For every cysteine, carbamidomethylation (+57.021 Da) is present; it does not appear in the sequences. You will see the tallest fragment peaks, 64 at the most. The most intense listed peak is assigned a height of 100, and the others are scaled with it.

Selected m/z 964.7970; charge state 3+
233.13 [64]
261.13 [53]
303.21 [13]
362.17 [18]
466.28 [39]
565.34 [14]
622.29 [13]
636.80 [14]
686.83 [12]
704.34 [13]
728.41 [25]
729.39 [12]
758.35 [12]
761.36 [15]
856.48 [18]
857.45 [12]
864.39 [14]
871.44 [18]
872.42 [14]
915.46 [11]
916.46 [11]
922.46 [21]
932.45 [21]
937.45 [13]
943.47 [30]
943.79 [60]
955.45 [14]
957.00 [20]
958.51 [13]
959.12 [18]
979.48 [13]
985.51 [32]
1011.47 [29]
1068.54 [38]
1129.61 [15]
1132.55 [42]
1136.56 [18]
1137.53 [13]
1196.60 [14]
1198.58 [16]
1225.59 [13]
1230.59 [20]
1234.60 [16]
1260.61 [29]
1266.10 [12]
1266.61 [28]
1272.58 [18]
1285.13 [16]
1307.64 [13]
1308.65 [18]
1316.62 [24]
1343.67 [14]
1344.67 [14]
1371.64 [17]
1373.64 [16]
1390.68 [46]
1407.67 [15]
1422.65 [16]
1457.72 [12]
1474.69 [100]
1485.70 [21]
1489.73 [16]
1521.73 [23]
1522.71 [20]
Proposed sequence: M(ox)LTASTHLGTENVNFQM(ox)EQYVYKR
Estimated confidence: confident, 99%
PTMs: oxidation on M1 and oxidation on M17
Monoisotopic mass: 2891.3582 Da
Precursor error: +3.8 ppm
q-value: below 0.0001
Source protein: Small ribosomal subunit protein uS2 (100116902, A0A7M7H7K0)
Residues: 18-41
Protein's organism: Nasonia vitripennis
Precursor neutral mass: 2891.369 Da
Residues whose order the peaks leave open: M1-L2, S5-T6, G9-T10, E11-N12, K23-R24
Peaks accounted for: 233.13 -> a2 | 261.13 -> b2 | 303.21 -> y2 | 362.17 -> b3 | 466.28 -> y3 | 565.34 -> y4 | 622.29 -> y9-NH3++ | 636.80 -> b12++ | 704.34 -> y10++ | 728.41 -> y5 | 758.35 -> b7 | 761.36 -> y11++ | 856.48 -> y6 | 871.44 -> b8 | 932.45 -> y14++ | 943.47 -> precursor-CH4SO+++ | 959.12 -> precursor-NH3+++ | 979.48 -> y16-CH4SO++ | 985.51 -> y7 | 1011.47 -> y16++ | 1132.55 -> y8 | 1136.56 -> y18++ | 1196.60 -> y9-CH4SO | 1198.58 -> y20-CH4SO++ | 1230.59 -> y20++ | 1260.61 -> y9 | 1266.10 -> y21++ | 1266.61 -> y21++ 13C | 1272.58 -> b12 | 1307.64 -> y22-H2O++ | 1316.62 -> y22++ | 1343.67 -> a13 | 1344.67 -> a13 13C | 1371.64 -> b13 | 1407.67 -> y10 | 1457.72 -> y11-CH4SO | 1485.70 -> b14 | 1521.73 -> y11

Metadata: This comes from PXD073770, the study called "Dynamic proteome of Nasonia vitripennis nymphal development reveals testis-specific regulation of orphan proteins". The sample is from Nasonia vitripennis. The digest was prepared with trypsin. For these measurements the instrument was Q Exactive HF.